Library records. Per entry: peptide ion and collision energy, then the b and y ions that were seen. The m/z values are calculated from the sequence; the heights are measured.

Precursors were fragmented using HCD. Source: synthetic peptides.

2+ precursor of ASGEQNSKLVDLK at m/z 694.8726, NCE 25
#1 [147.113, 193] <y1>
#2 [159.076, 32] <b2>
#3 [260.197, 1000] <y2>
#4 [345.140, 73] <b4>
#5 [375.224, 210] <y3>
#6 [473.199, 58] <b5>
#7 [474.292, 74] <y4>
#8 [522.806, 112] <y9++>
#9 [565.278, 85] <b11++>
#10 [587.242, 14] <b6>
#11 [587.376, 69] <y5>
#12 [615.838, 332] <y11++>
#13 [621.820, 24] <b12++>
#14 [659.354, 193] <y12++>
#15 [674.274, 24] <b7>
#16 [715.471, 51] <y6>
#17 [802.369, 38] <b8>
#18 [802.503, 81] <y7>
#19 [915.453, 93] <b9>
#20 [916.546, 119] <y8>
#21 [1014.521, 167] <b10>
#22 [1044.605, 99] <y9>
#23 [1129.548, 687] <b11>
#24 [1230.669, 32] <y11>
#25 [1242.632, 110] <b12>

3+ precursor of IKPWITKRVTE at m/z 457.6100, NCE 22
#1 [148.060, 5] <y1>
#2 [242.186, 80] <b2>
#3 [249.108, 3] <y2>
#4 [316.690, 1] <y5++>
#5 [319.705, 1] <b5++>
#6 [367.214, 5] <y6++>
#7 [370.229, 1] <b6++>
#8 [423.756, 3] <y7++>
#9 [504.278, 4] <y4>
#10 [512.327, 1] <b8++>
#11 [516.795, 12] <y8++>
#12 [525.318, 2] <b4>
#13 [561.861, 1] <b9++>
#14 [565.322, 1000] <y9++>
#15 [612.385, 3] <b10++>
#16 [629.369, 67] <y10++>
#17 [632.373, 5] <y5>
#18 [733.420, 13] <y6>
#19 [846.504, 10] <y7>
#20 [1032.584, 2] <y8>

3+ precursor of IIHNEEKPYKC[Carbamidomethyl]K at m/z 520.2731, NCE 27
#1 [147.113, 8] <y1>
#2 [227.175, 101] <b2>
#3 [307.143, 37] <y2>
#4 [348.181, 138] <y5++>
#5 [364.234, 72] <b3>
#6 [412.228, 55] <y6++>
#7 [432.732, 24] <b7++>
#8 [435.238, 18] <y3>
#9 [476.750, 55] <y7++>
#10 [478.277, 15] <b4>
#11 [481.259, 7] <b8++>
#12 [541.271, 17] <y8++>
#13 [598.292, 203] <y9++>
#14 [598.302, 203] <y4>
#15 [607.320, 48] <b5>
#16 [626.838, 17] <b10++>
#17 [666.822, 1000] <y10++>
#18 [695.354, 179] <y5>
#19 [706.853, 19] <b11++>
#20 [723.364, 148] <y11++>
#21 [736.362, 99] <b6>
#22 [823.449, 14] <y6>
#23 [864.457, 38] <b7>
#24 [952.492, 7] <y7>
#25 [1081.535, 10] <y8>
#26 [1195.578, 12] <y9>

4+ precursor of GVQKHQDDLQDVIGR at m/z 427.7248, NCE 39
#1 [157.097, 122] <b2>
#2 [173.116, 20] <y3++>
#3 [175.119, 366] <y1>
#4 [232.140, 513] <y2>
#5 [285.156, 44] <b3>
#6 [339.688, 28] <b6++>
#7 [345.224, 1000] <y3>
#8 [397.201, 56] <b7++>
#9 [444.293, 150] <y4>
#10 [454.715, 352] <b8++>
#11 [455.225, 153] <b12+++>
#12 [511.257, 57] <b9++>
#13 [550.310, 11] <b5>
#14 [559.320, 181] <y5>
#15 [575.286, 21] <b10++>
#16 [632.799, 7] <b11++>
#17 [678.368, 27] <b6>
#18 [793.395, 21] <b7>
#19 [908.422, 96] <b8>
#20 [1021.506, 27] <b9>

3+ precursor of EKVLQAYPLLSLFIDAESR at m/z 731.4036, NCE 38
#1 [175.119, 664] <y1>
#2 [258.145, 122] <b2>
#3 [262.151, 460] <y2>
#4 [357.213, 82] <b3>
#5 [391.194, 100] <y3>
#6 [462.231, 877] <y4>
#7 [465.258, 51] <b8++>
#8 [577.258, 743] <y5>
#9 [669.393, 174] <b6>
#10 [690.342, 694] <y6>
#11 [832.456, 349] <b7>
#12 [837.410, 1000] <y7>
#13 [901.509, 47] <b16++>
#14 [950.494, 224] <y8>
#15 [1037.526, 467] <y9>
#16 [1042.593, 222] <b9>
#17 [1150.610, 129] <y10>
#18 [1360.747, 58] <y12>

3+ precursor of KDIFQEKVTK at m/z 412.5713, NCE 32
#1 [147.113, 744] <y1>
#2 [238.166, 60] <y4++>
#3 [244.129, 321] <b2>
#4 [248.160, 1000] <y2>
#5 [347.229, 671] <y3>
#6 [357.213, 835] <b3>
#7 [366.716, 69] <y6++>
#8 [440.250, 875] <y7++>
#9 [445.243, 23] <b7++>
#10 [475.324, 485] <y4>
#11 [494.777, 61] <b8++>
#12 [496.792, 213] <y8++>
#13 [504.282, 444] <b4>
#14 [545.301, 83] <b9++>
#15 [554.306, 420] <y9++>
#16 [604.366, 690] <y5>
#17 [632.340, 354] <b5>
#18 [732.425, 514] <y6>
#19 [761.383, 159] <b6>
#20 [879.493, 818] <y7>
#21 [889.478, 78] <b7>

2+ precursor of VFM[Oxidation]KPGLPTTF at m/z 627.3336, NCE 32
#1 [166.086, 800] <y1>
#2 [247.144, 398] <b2>
#3 [267.134, 1000] <y2>
#4 [394.180, 268] <b3>
#5 [465.234, 702] <y4>
#6 [494.270, 60] <b9++>
#7 [732.393, 545] <y7>
#8 [789.433, 512] <b7>
#9 [860.488, 373] <y8>
#10 [987.533, 141] <b9>
#11 [1007.523, 455] <y9>
#12 [1154.591, 67] <y10>